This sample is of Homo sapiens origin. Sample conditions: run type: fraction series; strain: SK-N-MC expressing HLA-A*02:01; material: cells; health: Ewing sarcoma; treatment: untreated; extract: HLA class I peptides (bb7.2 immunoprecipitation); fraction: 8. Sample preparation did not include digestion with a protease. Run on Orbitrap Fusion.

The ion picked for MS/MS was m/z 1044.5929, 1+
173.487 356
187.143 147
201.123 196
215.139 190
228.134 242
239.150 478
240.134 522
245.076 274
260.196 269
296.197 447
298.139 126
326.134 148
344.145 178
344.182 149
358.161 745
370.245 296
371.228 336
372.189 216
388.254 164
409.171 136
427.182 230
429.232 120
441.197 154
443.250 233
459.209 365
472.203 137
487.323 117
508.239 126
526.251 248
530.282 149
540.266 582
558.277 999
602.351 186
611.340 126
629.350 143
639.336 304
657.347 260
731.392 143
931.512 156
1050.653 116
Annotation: 201.123 b2 | 260.196 y2 | 326.134 int. EDV-H2O | 344.145 int. EDV | 344.182 int. TIE | 358.161 int. IED | 370.245 y3-H2O | 388.254 y3 | 443.250 b4 | 459.209 int. TIED | 472.203 int. EDVQ | 487.323 y4 | 530.282 a5 | 540.266 b5-H2O | 558.277 b5 | 602.351 y5 | 629.350 a6 | 639.336 b6-H2O | 657.347 b6 | 731.392 y6
Assignment: VTIEDVQKL (confidence 0.99)
Mods: none
Mass error: -0.6 ppm
Explained intensity: 55%
Backbone bonds with an ion: 6 of 8
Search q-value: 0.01
Source protein: Phosphoserine aminotransferase (PSAT1, Q9Y617)
Protein positions: 349-357
Taxon: Homo sapiens
Measured neutral mass: 1043.586 Da
Order not fixed by the main ion series: V1-T2, K8-L9